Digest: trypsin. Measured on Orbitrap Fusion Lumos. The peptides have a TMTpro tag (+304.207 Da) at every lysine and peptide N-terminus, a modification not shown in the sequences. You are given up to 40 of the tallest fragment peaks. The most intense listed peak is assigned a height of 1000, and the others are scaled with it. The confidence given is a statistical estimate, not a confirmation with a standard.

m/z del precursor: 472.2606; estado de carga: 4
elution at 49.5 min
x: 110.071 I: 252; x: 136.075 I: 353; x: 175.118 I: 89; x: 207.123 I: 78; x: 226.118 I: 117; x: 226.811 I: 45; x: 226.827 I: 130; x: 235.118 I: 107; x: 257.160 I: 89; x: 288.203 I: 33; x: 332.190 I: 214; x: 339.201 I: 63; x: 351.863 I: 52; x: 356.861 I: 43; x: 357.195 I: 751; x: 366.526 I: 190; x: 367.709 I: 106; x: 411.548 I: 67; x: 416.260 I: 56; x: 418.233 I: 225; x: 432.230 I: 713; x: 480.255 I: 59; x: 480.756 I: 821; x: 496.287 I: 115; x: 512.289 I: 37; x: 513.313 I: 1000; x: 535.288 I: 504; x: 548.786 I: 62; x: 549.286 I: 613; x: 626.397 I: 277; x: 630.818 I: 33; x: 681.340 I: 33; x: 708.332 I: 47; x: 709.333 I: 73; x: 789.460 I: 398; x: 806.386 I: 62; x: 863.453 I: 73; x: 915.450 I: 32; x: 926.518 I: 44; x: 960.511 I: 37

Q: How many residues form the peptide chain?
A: Peptide length = 13 residues.

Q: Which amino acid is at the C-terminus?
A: R, arginine.

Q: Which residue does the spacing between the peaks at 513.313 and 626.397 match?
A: The difference is 113.084, which corresponds to leucine or isoleucine (L/I), residue mass 113.084.

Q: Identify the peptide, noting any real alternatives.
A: RSDAEPHYLPQLR [0.99]

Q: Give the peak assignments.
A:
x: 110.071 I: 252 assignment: immonium H; x: 136.075 I: 353 assignment: immonium Y; x: 175.118 I: 89 assignment: y_1; x: 207.123 I: 78 assignment: int. PH-CO; x: 226.118 I: 117 assignment: int. PQ; x: 226.811 I: 45 assignment: unassigned; x: 226.827 I: 130 assignment: unassigned; x: 235.118 I: 107 assignment: int. PH; x: 257.160 I: 89 assignment: y_4(2+); x: 288.203 I: 33 assignment: y_2; x: 332.190 I: 214 assignment: b_3(2+); x: 339.201 I: 63 assignment: int. LPQ; x: 351.863 I: 52 assignment: unassigned; x: 356.861 I: 43 assignment: unassigned; x: 357.195 I: 751 assignment: unassigned; x: 366.526 I: 190 assignment: b_7(3+); x: 367.709 I: 106 assignment: b_4(2+); x: 411.548 I: 67 assignment: unassigned; x: 416.260 I: 56 assignment: y_3; x: 418.233 I: 225 assignment: unassigned; x: 432.230 I: 713 assignment: b_5(2+); x: 480.255 I: 59 assignment: unassigned; x: 480.756 I: 821 assignment: b_6(2+); x: 496.287 I: 115 assignment: y_4-NH3; x: 512.289 I: 37 assignment: y_8(2+); x: 513.313 I: 1000 assignment: y_4; x: 535.288 I: 504 assignment: unassigned; x: 548.786 I: 62 assignment: unassigned; x: 549.286 I: 613 assignment: b_7(2+); x: 626.397 I: 277 assignment: y_5; x: 630.818 I: 33 assignment: b_8(2+); x: 681.340 I: 33 assignment: unassigned; x: 708.332 I: 47 assignment: unassigned; x: 709.333 I: 73 assignment: unassigned; x: 789.460 I: 398 assignment: y_6; x: 806.386 I: 62 assignment: unassigned; x: 863.453 I: 73 assignment: b_5; x: 915.450 I: 32 assignment: unassigned; x: 926.518 I: 44 assignment: y_7; x: 960.511 I: 37 assignment: b_6

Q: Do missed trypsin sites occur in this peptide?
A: missed=1; after R1.

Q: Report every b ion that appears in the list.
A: b3, b4, b5, b6, b7 and b8.

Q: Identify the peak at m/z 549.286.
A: The peak at m/z 549.286 is b_7(2+): the first 7 residues (RSDAEPH), charge 2+.